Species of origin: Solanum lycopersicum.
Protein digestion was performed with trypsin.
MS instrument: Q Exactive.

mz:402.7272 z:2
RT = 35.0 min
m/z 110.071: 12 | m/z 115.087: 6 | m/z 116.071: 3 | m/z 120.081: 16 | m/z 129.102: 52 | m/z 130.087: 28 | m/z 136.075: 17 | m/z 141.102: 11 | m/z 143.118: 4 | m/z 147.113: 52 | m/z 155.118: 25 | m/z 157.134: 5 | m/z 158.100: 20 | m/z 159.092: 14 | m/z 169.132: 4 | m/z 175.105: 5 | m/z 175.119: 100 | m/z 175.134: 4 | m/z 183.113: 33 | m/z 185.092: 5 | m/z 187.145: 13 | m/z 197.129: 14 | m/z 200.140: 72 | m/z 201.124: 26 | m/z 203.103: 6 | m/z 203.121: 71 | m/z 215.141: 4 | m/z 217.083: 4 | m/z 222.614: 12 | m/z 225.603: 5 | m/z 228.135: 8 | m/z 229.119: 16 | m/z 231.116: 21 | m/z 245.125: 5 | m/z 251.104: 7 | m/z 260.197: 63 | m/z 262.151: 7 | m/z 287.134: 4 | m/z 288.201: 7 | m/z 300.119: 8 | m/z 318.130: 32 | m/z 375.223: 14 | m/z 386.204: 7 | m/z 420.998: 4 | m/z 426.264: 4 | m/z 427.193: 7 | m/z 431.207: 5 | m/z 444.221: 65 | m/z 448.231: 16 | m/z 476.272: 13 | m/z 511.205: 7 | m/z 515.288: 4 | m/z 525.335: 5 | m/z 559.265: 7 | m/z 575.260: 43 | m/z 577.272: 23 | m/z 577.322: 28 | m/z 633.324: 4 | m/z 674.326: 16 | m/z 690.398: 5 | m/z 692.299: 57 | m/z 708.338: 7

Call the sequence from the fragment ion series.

The precursor m/z of 402.7272 at charge 2+ translates to a neutral mass of 803.440 Da.

y ladder (C-terminus first), start = water + proton (19.018):
y1 147.113: +128.095 = K
y2 260.197: +113.084 = L/I
y3 375.223: +115.026 = D
y4 476.272: +101.049 = T
y5 577.322: +101.050 = T
y6 690.398: +113.076 = L/I
From the final y ion to the whole peptide (MH+): 114.05 = N

Matched to NLTTDIK, 803.439 Da calc. The mass differences alone cannot distinguish L from I.

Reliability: high, 99%
Annotation:
129.102: y1-H2O
130.087: y1-NH3
147.113: y1
200.140: a2
228.135: b2
260.197: y2
300.119: int. TTD-H2O
318.130: int. TTD
375.223: y3
476.272: y4
577.322: y5
690.398: y6